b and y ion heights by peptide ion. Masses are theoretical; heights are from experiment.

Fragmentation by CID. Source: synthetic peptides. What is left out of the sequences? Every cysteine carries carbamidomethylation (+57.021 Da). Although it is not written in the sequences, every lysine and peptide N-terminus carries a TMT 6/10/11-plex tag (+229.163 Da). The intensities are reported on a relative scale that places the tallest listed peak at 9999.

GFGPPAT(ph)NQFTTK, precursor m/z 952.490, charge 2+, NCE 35
1617.788 | 200 <y12>
1528.703 | 300 <b12>
1470.719 | 700 <y11>
1413.698 | 2800 <y10>
1326.608 | 700 <b10>
1316.645 | 3000 <y9>
1219.592 | 400 <y8>
1179.540 | 600 <b9>
1148.555 | 800 <y7>
1051.481 | 800 <b8>
967.541 | 9999 <y6>
937.438 | 700 <b7>
853.498 | 1300 <y5>
809.397 | 1300 <y12++>
756.424 | 1800 <b6>
735.863 | 300 <y11++>
725.440 | 1899 <y4>
707.352 | 8300 <y10++>
685.387 | 400 <b5>
658.826 | 3300 <y9++>
610.300 | 600 <y8++>
588.334 | 900 <b4>
578.371 | 3100 <y3>
491.282 | 3899 <b3>
484.274 | 300 <y6++>
477.323 | 1500 <y2>
434.260 | 3100 <b2>
376.276 | 2500 <y1>
287.192 | 700 <b1>

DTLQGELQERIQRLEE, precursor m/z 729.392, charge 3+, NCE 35
1399.738 | 141 <b10>
1243.637 | 845 <b9>
1114.594 | 563 <b8>
1072.575 | 141 <y8>
1020.058 | 282 <b15++>
986.536 | 986 <b7>
955.536 | 141 <b14++>
943.532 | 704 <y7>
921.489 | 6902 <y15++>
898.994 | 282 <b13++>
873.452 | 6620 <b6>
870.966 | 1689 <y14++>
820.944 | 2393 <b12++>
814.424 | 986 <y13++>
787.431 | 1689 <y6>
756.915 | 1126 <b11++>
750.394 | 845 <y12++>
744.409 | 1408 <b5>
700.373 | 2112 <b10++>
687.387 | 5772 <b4>
674.347 | 1267 <y5>
657.362 | 9999 <y10++>
600.820 | 282 <y9++>
559.329 | 1971 <b3>
546.288 | 845 <y4>
536.791 | 422 <y8++>
472.270 | 2816 <y7++>
446.245 | 1267 <b2>
345.197 | 1408 <b1>

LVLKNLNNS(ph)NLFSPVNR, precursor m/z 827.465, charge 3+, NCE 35
1454.679 | 100 <y12>
1367.877 | 200 <b8>
1341.595 | 200 <y11>
1253.835 | 200 <b7>
1227.552 | 200 <y10>
1153.637 | 2600 <b16++>
1139.792 | 400 <b6>
1113.509 | 4099 <y9>
1096.616 | 1200 <b15++>
1069.570 | 1400 <y16++>
1026.708 | 500 <b5>
1020.035 | 1999 <y15++>
998.555 | 600 <b13++>
963.493 | 600 <y14++>
955.039 | 3100 <b12++>
946.510 | 3798 <y8>
912.665 | 500 <b4>
881.505 | 1899 <b11++>
832.468 | 1999 <y7>
784.865 | 7597 <y13++>
767.942 | 1400 <b9++>
727.843 | 400 <y12++>
719.383 | 9999 <y6>
684.442 | 4099 <b8++>
671.301 | 700 <y11++>
627.421 | 3899 <b7++>
614.280 | 100 <y10++>
572.315 | 4099 <y5>
570.399 | 2199 <b6++>
557.258 | 800 <y9++>
555.407 | 1100 <b3>
513.857 | 1899 <b5++>
485.283 | 3100 <y4>
473.759 | 1000 <y8++>
456.836 | 1200 <b4++>
442.323 | 900 <b2>
416.737 | 100 <y7++>
388.230 | 100 <y3>
343.254 | 3798 <b1>
289.162 | 200 <y2>

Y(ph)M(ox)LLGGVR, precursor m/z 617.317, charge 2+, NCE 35
1059.515 | 3999 <b7>
960.446 | 2199 <b6>
903.425 | 2800 <b5>
846.403 | 9999 <b4>
761.434 | 3999 <y7>
733.319 | 2300 <b3>
620.235 | 400 <b2>
501.314 | 2400 <y5>
473.200 | 1300 <b1>
388.230 | 8500 <y4>
331.209 | 2800 <y3>
274.187 | 1100 <y2>
175.119 | 700 <y1>

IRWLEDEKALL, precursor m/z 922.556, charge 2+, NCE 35
1501.858 | 100 <y10>
1345.756 | 1100 <y9>
1171.631 | 1300 <b7>
1159.677 | 400 <y8>
1046.593 | 400 <y7>
1042.588 | 9999 <b6>
927.561 | 1100 <b5>
917.551 | 100 <y6>
857.009 | 5400 <b10++>
802.524 | 7900 <y5>
800.467 | 5800 <b9++>
798.519 | 500 <b4>
764.948 | 2099 <b8++>
751.432 | 1200 <y10++>
685.435 | 200 <b3>
673.481 | 1999 <y4>
521.798 | 200 <b6++>
499.355 | 600 <b2>
343.254 | 300 <b1>

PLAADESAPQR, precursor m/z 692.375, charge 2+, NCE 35
1209.631 | 2142 <b10>
1057.527 | 3571 <y10>
984.520 | 6069 <b8>
944.443 | 4465 <y9>
913.483 | 2678 <b7>
873.406 | 3750 <y8>
826.451 | 5893 <b6>
802.369 | 2142 <y7>
697.408 | 7856 <b5>
687.342 | 7499 <y6>
582.381 | 4106 <b4>
558.299 | 9999 <y5>
529.267 | 357 <y10++>
511.344 | 5356 <b3>
471.267 | 1428 <y4>
440.307 | 4643 <b2>
437.207 | 357 <y8++>
401.688 | 893 <y7++>
400.230 | 3571 <y3>
327.223 | 714 <b1>

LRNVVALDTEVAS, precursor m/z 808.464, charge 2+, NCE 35
1439.842 | 100 <b11>
1340.774 | 500 <b10>
1211.731 | 200 <b9>
1110.683 | 500 <b8>
995.656 | 700 <b7>
882.572 | 500 <b6>
811.535 | 200 <b5>
755.943 | 6899 <b12++>
734.357 | 300 <y7>
720.425 | 8598 <b11++>
712.467 | 500 <b4>
670.890 | 9999 <b10++>
606.369 | 800 <b9++>
555.845 | 5497 <b8++>
506.246 | 200 <y5>
499.355 | 100 <b2>
498.332 | 400 <b7++>
441.790 | 200 <b6++>
343.254 | 100 <b1>